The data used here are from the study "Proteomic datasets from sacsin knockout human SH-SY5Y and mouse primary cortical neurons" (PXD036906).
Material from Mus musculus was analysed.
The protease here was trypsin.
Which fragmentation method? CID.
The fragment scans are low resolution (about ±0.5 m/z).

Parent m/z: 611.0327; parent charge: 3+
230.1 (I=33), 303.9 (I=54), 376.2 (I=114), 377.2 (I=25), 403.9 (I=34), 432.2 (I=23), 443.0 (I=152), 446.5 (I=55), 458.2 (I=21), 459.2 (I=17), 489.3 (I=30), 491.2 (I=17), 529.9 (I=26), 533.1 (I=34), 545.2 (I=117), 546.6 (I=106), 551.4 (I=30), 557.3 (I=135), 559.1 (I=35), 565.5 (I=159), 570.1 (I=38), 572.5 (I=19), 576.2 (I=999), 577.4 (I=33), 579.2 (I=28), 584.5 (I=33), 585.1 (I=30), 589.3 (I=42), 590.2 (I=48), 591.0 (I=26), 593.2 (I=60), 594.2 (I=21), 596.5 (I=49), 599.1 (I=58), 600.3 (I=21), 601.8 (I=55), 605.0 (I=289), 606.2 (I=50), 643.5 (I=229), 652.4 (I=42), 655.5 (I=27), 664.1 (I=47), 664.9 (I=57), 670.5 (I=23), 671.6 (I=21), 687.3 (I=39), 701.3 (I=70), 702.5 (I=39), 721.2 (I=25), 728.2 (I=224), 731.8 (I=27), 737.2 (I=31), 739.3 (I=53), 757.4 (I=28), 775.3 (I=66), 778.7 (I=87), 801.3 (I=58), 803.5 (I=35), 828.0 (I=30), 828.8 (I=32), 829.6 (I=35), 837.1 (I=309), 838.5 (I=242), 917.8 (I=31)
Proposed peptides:
1. [TMT6plex]-IDREVLHSYLK[TMT6plex] (99%)
Modified residues: a TMT 6/10/11-plex tag on the N-terminus and a TMT 6/10/11-plex tag on K11
Elemental formula: C78[13C]8H141N19[15N]2O22
Monoisotopic mass: 1830.0769 Da
Precursor mass error: -0.4 ppm
Intensity explained: 15%
Protein match: Mitochondrial-processing peptidase subunit alpha (Pmpca, Q9DC61)
Location: 232-242
Protein's organism: Mus musculus
Measured neutral mass: 1830.076 Da
Order not shown by the fragments: I1-D2, R3-E4, V5-H7
Fragment annotation:
376.2  y1
377.2  y1 13C
458.2  b2
489.3  y2
545.2  y7^2
546.6  b7^2
605.0  prec-H2O^3
652.4  y3